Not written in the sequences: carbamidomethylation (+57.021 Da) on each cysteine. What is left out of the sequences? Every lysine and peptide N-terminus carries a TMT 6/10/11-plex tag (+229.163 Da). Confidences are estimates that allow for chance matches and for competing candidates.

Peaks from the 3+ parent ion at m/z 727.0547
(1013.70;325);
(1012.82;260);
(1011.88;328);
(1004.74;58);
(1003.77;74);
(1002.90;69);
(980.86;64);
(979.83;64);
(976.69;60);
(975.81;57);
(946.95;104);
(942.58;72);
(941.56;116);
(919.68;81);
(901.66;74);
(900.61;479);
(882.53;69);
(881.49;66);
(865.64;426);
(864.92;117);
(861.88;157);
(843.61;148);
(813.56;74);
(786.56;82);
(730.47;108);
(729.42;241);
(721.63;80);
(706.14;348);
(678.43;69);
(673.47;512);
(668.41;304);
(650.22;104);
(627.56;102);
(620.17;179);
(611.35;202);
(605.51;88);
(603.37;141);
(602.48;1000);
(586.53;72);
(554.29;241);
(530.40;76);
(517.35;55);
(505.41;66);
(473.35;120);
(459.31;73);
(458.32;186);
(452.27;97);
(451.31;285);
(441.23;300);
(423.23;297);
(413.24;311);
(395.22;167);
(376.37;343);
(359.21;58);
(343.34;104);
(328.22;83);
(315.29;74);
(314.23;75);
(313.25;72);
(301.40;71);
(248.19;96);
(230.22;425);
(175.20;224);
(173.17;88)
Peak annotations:
y1 +R 175.20
y3 +YL 451.31
y5 +YD 729.42
y7 +PD 941.56
y8(2+) +K 650.22
y11(2+) +FFE 861.88
b1 +L 343.34
b2 +D 458.32
b3 +F 605.51
b5 +FE 881.49
b6(2+) +K 620.17
b7(2+) +P 668.41
b10(2+) +DYD 864.92
b11(2+) +Y 946.95
y3 13C 452.27
b2 13C 459.31
y5 13C 730.47
y7 13C 942.58
Candidate: LDFFEKPDYDYLR - 99%
Mods: only the fixed ones
Molecular formula: C98[13C]8H153N19[15N]2O28
Explained intensity: 24%
Bonds covered: 10 of 12
Observed mass: 2178.142 Da
Stretches of unproven order: F4-E5, Y9-D10

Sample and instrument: Taxonomy: Homo sapiens. enzyme=trypsin. Data were collected with HCD fragmentation on Orbitrap Fusion. MS2 resolution: low (0.5 m/z tolerance).